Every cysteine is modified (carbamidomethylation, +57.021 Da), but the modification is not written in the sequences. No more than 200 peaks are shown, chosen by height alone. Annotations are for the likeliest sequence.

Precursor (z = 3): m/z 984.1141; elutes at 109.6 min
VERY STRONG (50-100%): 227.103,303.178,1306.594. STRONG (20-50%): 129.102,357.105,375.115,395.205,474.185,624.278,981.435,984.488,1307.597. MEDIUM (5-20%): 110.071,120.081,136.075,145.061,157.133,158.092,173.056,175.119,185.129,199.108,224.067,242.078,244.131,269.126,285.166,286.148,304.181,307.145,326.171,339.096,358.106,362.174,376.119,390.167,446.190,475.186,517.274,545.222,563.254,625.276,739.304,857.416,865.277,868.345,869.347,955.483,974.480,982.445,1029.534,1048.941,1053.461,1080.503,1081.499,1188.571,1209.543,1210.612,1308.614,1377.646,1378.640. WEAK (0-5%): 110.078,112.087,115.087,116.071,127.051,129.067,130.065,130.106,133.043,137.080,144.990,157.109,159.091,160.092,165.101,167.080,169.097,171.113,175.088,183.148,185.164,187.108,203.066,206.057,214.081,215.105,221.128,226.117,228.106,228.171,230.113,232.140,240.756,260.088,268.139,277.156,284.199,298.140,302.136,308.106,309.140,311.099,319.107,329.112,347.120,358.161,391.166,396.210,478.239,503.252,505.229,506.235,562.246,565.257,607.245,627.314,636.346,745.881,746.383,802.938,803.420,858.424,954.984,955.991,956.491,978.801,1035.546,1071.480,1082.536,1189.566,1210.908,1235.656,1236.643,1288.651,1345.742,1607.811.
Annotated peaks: 175.119 y1, 232.140 y2, 395.205 y3, 624.278 y5, 739.304 y6, 868.345 y7, 981.435 y8, 1080.503 y9, 1209.543 y10, 1306.594 y11, 1377.646 y12, 129.067 b2, 230.113 b3, 1071.480 b10, 157.109 y1-18, 158.092 y1-17, 607.245 y5-17, 1053.461 b10-18, 298.140 internal APE, 319.107 internal CGT, 326.171 internal PEV, 358.161 internal LED, 390.167 internal PEY, 503.252 internal PEYL, 112.087 imm(R-17), 120.081 imm(F), 133.043 imm(C(cam)), 136.075 imm(Y), 137.080 imm(Y) iso1, 396.210 y3 iso1, 625.276 y5 iso1, 869.347 y7 iso1, 982.445 y8 iso1, 1081.499 y9 iso1, 1307.597 y11 iso1, 1378.640 y12 iso1
Candidate peptides:
1) GATM[+15.9949]KTFCGTPEYLAPEVLEDNDYGR	firm
Mods: oxidation on M4
Chemical formula: C127H192N32O45S2
Error: +1.5 ppm
Backbone bonds with an ion: 14 of 25
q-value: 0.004
Neutral mass: 2949.320 Da
Order not fixed by the main ion series: G1-A2, M4-T10, P11-L14, N22-D23

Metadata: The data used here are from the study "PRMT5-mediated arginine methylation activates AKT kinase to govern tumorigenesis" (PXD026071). organism=Homo sapiens. Recorded for this sample: strain: HEK293T; material: cells; genotype: HA-AKT1 overexpression; time: 48 h post transfection; extract: HA immunoprecipitation, AKT1 gel band. The protein sample was treated with trypsin for digestion. The fragmentation method was HCD, and the measurements were made on Orbitrap Fusion Lumos.